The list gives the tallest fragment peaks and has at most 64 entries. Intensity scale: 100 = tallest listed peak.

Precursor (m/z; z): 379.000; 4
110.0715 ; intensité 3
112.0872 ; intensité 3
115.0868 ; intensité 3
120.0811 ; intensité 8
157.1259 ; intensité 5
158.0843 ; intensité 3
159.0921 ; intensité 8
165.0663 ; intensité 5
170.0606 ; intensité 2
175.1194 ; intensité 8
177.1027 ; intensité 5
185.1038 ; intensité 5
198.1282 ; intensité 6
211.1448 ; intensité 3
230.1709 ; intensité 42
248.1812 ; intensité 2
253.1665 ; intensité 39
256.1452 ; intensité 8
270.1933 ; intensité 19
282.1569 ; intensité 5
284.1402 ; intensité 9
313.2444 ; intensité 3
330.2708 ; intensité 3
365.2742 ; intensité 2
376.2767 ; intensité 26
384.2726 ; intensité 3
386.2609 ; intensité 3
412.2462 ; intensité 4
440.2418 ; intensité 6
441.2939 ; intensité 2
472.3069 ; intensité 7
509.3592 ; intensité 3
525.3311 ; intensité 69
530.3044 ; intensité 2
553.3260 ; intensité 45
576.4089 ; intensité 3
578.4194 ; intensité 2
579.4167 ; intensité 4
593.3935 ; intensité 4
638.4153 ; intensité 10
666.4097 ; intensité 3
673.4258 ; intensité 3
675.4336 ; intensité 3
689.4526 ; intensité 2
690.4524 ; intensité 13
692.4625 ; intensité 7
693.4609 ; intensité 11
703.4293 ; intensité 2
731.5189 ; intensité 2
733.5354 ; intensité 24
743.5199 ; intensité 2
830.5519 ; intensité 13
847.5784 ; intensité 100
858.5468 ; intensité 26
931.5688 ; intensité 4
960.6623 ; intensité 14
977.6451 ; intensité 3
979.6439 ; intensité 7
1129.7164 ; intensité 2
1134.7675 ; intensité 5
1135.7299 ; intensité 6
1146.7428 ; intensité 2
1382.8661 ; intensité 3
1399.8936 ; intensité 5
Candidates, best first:
* IRPWINK[TMT6plex]K[TMT6plex]	0.99
Mods: a TMT 6/10/11-plex tag on K7 and a TMT 6/10/11-plex tag on K8 | Elemental formula: C66[13C]8H123N17[15N]2O14 | Theoretical neutral mass: 1511.9706 Da | Cleavages seen: 7 of 7 | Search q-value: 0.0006 | Protein match: RNA-binding protein 25 (RBM25, P49756) | Measured neutral mass: 1511.971 Da | Order not shown by the fragments: none
Fragment assignments:
y1 376.28
y2 733.54
y3 847.58
y4 960.66
y5 1146.74
y7 1399.89
b2 270.19
b4 553.33
b5 666.41
y3-NH3 830.55
y5-NH3 1129.72
y7-NH3 1382.87
b2-NH3 253.17
b3-H2O 2+ 175.12
a4 525.33
a5 638.42
int PW-CO 256.15
int PW 284.14
int RPW 440.24
int NK[TMT6plex] 472.31
imm(R-NH3) 112.09
imm(W) 159.09
intact tag 230.17

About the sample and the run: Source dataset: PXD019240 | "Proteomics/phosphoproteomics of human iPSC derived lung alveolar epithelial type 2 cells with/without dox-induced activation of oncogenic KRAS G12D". Species: Homo sapiens. Sample conditions: strain: iPSC line with NKX2-1 GFP and SFTPC tdTomato reporters; material: iPSC-derived alveolar epithelial type 2 cells; genotype: doxycycline-inducible KRAS G12D in AAVS1; extract: whole proteome; tmt mix: doxycycline vs vehicle. enzyme=trypsin. Measured on Q Exactive HF-X. The peak lists were processed by MaxQuant, which moves fragments of known charge to their 1+ m/z.